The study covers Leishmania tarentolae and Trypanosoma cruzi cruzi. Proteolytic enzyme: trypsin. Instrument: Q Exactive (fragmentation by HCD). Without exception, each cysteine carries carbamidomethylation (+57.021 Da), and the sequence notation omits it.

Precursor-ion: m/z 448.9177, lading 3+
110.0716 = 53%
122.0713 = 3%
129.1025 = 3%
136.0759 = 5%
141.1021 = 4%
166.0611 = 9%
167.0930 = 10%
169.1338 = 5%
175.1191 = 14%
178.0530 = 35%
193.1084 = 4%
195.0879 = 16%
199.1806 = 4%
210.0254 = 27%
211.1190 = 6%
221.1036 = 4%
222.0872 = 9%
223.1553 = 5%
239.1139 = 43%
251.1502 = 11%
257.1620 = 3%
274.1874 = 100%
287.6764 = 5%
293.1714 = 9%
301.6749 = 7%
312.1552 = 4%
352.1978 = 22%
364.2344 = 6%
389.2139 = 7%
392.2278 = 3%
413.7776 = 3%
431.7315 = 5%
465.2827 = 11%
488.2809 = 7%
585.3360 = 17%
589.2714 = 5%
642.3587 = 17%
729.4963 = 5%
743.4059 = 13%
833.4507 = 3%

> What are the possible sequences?
1. THIIHTGPVDVR - very strong, 99%

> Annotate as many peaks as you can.
mz,ion
110.0716,imm(H)
175.1191,y1
211.1190,a2
221.1036,b2-18
223.1553,int(HI-28)
239.1139,b2
251.1502,int(HI)
257.1620,y2-17
274.1874,y2
293.1714,y5^2+
301.6749,b5^2+
312.1552,int(PVD)
352.1978,b3
364.2344,int(HII)
389.2139,y3
431.7315,y8-18^2+
465.2827,b4
488.2809,y4
585.3360,y5
642.3587,y6
743.4059,y7

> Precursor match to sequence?
The calculated m/z is 448.9176, so the error is +0.2 ppm.